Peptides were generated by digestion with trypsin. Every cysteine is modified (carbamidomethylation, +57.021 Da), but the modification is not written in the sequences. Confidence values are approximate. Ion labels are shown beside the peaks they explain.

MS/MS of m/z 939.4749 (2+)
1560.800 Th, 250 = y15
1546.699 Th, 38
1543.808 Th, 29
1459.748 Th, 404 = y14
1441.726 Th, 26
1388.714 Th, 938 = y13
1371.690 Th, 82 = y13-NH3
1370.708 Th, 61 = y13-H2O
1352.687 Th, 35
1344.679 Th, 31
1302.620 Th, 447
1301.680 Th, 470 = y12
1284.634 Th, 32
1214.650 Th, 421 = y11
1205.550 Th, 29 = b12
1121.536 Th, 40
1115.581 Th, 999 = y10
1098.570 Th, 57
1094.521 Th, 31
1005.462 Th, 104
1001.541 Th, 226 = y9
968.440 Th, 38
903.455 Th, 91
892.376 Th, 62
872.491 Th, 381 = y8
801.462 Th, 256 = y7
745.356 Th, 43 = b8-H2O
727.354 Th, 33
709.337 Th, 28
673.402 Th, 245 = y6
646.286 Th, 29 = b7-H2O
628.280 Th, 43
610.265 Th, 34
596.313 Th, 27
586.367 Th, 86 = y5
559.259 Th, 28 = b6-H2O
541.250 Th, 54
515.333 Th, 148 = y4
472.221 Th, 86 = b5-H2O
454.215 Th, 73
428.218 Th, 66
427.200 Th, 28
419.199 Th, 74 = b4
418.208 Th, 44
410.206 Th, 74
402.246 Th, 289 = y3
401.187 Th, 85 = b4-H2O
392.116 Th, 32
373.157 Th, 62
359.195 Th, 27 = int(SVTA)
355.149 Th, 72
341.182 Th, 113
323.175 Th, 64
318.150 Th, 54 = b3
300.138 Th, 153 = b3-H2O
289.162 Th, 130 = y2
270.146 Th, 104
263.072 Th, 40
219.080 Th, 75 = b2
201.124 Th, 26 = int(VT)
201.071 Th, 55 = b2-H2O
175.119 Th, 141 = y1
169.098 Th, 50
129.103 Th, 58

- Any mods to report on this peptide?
  No reportable modification.

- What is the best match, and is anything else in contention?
  * MSVTASSVNEAQSAILNR | 99%

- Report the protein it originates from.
  Polyketide synthase (SMACR_03130, A0A8S9A1B2), residues 887 to 904; number of other genes with the same peptide: 1.

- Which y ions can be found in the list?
  y1, y2, y3, y4, y5, y6, y7, y8, y9, y10, y11, y12, y13, y14 and y15.

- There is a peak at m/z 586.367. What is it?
  The peak at m/z 586.367 belongs to y5, i.e. the last 5 residues (AILNR), charge 1+.

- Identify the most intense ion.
  The peak at m/z 1115.581 is assigned to y10, which represents the last 10 residues (NEAQSAILNR), charge 1+.